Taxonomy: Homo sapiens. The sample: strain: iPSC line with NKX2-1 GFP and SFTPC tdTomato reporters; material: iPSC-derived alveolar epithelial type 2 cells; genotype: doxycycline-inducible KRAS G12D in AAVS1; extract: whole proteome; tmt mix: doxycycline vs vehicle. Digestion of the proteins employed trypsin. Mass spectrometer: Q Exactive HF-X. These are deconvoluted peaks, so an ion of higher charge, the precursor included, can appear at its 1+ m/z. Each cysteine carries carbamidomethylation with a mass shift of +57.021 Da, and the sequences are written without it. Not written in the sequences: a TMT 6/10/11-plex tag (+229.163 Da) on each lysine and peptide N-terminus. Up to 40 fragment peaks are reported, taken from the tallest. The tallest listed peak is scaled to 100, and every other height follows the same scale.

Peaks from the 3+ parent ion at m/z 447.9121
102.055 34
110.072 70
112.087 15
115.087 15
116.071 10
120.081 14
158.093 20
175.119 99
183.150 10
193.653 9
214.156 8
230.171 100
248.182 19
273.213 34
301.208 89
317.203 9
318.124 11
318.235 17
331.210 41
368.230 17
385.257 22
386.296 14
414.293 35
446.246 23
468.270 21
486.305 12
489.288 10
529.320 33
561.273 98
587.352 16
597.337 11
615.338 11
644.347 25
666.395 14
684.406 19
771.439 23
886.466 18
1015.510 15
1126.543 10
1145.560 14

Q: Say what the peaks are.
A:
175.119: y1+ +R
385.257: y3+ +PI
486.305: y4+ +T
587.352: y5+ +T
684.406: y6+ +P
317.203: b1+ +S
446.246: b2+ +E
561.273: b3+ +D
158.093: y1-NH3+
368.230: y3-NH3+
666.395: y6-H2O+
102.055: immonium E
112.087: immonium R-NH3
230.171: intact tag

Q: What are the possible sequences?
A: SEDPPTTPIR
Match confidence: 99%

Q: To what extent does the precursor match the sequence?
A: Theory gives m/z 447.9119; the error is then +0.4 ppm.

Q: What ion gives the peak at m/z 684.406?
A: The peak at m/z 684.406 is y6+: the last 6 residues (PTTPIR), charge 1+.

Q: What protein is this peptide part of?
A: TP53-binding protein 1 (TP53BP1, Q12888), residues 1050 to 1059.